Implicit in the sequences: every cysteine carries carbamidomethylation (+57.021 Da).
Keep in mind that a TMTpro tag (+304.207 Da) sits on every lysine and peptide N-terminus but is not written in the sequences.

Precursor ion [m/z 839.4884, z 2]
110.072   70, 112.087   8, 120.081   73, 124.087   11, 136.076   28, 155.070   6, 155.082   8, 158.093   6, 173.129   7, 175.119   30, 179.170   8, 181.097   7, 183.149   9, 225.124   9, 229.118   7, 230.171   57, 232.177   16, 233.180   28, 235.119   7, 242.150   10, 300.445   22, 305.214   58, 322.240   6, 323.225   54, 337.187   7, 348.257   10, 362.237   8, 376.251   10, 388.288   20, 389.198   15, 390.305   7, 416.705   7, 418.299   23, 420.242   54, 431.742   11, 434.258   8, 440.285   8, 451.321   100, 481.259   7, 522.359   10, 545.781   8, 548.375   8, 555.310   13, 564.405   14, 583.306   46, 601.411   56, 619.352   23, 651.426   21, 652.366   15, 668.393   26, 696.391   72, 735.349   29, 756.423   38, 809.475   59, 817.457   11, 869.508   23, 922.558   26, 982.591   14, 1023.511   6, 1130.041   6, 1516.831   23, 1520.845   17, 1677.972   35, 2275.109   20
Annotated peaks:
451.321	y1 +K
756.423	y3 +SW[Dioxidation]
869.508	y4 +I
982.591	y5 +I
420.242	b1 +D
583.306	b2 +Y
696.391	b3 +I
809.475	b4 +I
922.558	b5 +I
652.366	y2-NH3
555.310	a2
668.393	a3
1677.972	p
136.076	immonium Y
305.214	tag ion
Shortlist:
1. DYIIISW[Dioxidation]K - 90%
Mods: dioxidation on W7
Calculated monoisotopic mass: 1676.9635 Da
Error: -0.7 ppm
Bond coverage: 6 of 7
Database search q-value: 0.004
Protein's organism: Homo sapiens
Observed mass: 1676.962 Da
Residues the ladder does not order: S6-W7

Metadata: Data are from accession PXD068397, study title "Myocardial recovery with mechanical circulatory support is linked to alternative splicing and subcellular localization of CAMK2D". Material from Homo sapiens was analysed. Enzyme: trypsin. Acquisition was done on Q Exactive HF-X. Fragment m/z values are singly charged equivalents where a charge could be assigned, and as recorded otherwise.